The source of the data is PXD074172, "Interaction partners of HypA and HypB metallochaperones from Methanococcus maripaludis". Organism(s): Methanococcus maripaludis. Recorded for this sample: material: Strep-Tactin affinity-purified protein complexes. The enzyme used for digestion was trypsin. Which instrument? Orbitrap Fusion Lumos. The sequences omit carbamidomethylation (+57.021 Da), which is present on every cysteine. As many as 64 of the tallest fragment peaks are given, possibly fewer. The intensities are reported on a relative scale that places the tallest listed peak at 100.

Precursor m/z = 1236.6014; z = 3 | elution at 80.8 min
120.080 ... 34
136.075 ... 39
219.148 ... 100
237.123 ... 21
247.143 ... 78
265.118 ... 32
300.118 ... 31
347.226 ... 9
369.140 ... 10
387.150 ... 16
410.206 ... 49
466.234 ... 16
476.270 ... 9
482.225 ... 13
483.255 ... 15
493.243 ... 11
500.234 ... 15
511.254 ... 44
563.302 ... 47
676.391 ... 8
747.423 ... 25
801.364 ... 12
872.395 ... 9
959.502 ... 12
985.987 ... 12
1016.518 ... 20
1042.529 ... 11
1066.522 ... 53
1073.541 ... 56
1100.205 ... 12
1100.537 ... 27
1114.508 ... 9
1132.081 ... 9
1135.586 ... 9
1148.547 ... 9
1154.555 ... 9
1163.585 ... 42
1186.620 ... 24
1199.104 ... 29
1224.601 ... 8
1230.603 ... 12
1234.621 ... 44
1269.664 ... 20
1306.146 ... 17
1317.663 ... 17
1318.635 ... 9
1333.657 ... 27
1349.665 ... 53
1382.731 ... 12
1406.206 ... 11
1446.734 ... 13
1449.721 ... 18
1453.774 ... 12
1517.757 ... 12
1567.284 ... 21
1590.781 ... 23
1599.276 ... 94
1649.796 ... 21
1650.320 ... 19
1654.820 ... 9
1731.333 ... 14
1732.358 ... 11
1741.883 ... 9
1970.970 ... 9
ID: FVYTPSDSLSE(+14.02)AAGNAITGASHAIM(+15.99)IGGPDAISETVK
Confidence: 90%
Not ruled out: -
Modifications: methylation on E11 and oxidation on M25; Calculated monoisotopic mass: 3706.8036 Da; Precursor mass error: -5.7 ppm; Explained intensity: 85%; Bond coverage: 25 of 36; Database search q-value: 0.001; Stretches of unproven order: F1-V2, P5-D7, G14-A16, T18-A20, H22-A23, P29-D30, T35-K37
Annotated peaks: 347.23 y3; 476.27 y4; 563.30 y5; 676.39 y6; 747.42 y7; 959.50 y9; 1016.52 y10; 1073.54 y11; 1186.62 y12; 1333.66 y13; 1446.73 y14; 1654.82 y16; 1741.88 y17; 1970.97 y20; 985.99 y20 2+; 1042.53 y21 2+; 1163.59 y24 2+; 1199.10 y25 2+; 1234.62 y26 2+; 1306.15 y27 2+; 1349.67 y28 2+; 1406.21 y29 2+; 1449.72 y30 2+; 1599.28 y33 2+; 1649.80 y34 2+; 1100.21 y34 3+; 1731.33 y35 2+; 1154.56 y35 3+; 247.14 b2; 410.21 b3; 511.25 b4; 1269.66 y13-CH4SO; 1453.77 y15-CH4SO; 1317.66 y28-CH4SO 2+; 1567.28 y33-CH4SO 2+; 1590.78 y33-NH3 2+; 493.24 b4-H2O; 219.15 a2; 483.26 a4; 1230.60 precursor-H2O 3+; 237.12 internal YT-CO; 265.12 internal YT; 300.12 internal PSD; 387.15 internal PSDS; 500.23 internal PSDSL; 120.08 imm(F); 136.08 imm(Y); 1100.54 y34 3+ isotope